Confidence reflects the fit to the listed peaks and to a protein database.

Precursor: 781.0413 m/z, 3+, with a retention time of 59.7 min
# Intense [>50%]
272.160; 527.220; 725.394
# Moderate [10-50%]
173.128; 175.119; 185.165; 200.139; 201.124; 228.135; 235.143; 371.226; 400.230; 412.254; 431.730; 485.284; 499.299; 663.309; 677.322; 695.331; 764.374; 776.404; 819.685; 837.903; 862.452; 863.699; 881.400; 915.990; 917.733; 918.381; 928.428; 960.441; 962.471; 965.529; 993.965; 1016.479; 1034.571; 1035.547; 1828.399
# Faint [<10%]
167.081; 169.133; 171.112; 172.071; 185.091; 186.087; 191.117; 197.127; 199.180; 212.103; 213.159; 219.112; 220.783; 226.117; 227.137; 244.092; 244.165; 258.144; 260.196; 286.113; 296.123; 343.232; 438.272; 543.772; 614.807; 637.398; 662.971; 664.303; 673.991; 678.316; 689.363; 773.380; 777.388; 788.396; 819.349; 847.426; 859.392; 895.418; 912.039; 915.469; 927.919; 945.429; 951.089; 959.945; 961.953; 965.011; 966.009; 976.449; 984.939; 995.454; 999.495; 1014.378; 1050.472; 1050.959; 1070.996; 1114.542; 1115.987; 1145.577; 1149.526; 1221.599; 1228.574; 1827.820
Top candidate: SLGPPQGEEDSVPRDLPSWM[Oxidation]K
Confidence: 0.90
Modified residues: oxidation on M20; Calculated mass: 2340.1056 Da; Error: -1.5 ppm; Matched intensity: 13%; Bond coverage: 9 of 20; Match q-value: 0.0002; Protein match: DNA-dependent protein kinase catalytic subunit (PRKDC, P78527); Neutral mass: 2340.102 Da; Residues whose order the peaks leave open: S1-L2, G7-E9, D10-V12, P13-D15, P17-K21
Fragment ions: 664.303 (y5), 777.388 (y6), 1145.577 (y9), 881.400 (y15^2), 945.429 (y16^2), 993.965 (y17^2), 695.331 (y18^3), 1070.996 (y19^2), 201.124 (b2), 258.144 (b3), 895.418 (b9), 173.128 (a2)
Probable co-eluting peptide: TGLVYDQNMMNHCNLWDSHHPEVPQR [z=4] - 175.119 (y1), 272.160 (b3), 371.226 (b4), 400.230 (y3), 499.299 (y4), 725.394 (y6), 862.452 (y7)

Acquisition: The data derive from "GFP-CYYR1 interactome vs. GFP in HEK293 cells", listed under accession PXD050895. Sample origin: Homo sapiens. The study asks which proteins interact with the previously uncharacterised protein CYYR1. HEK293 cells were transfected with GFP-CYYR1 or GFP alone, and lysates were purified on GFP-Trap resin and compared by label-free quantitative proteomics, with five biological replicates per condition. Recorded for this sample: strain: HEK293; material: cell lysate; extract: GFP-Trap affinity pull-down. Digestion enzyme: trypsin. Mass spectrometer: Q Exactive HF-X. Fragmentation method: HCD.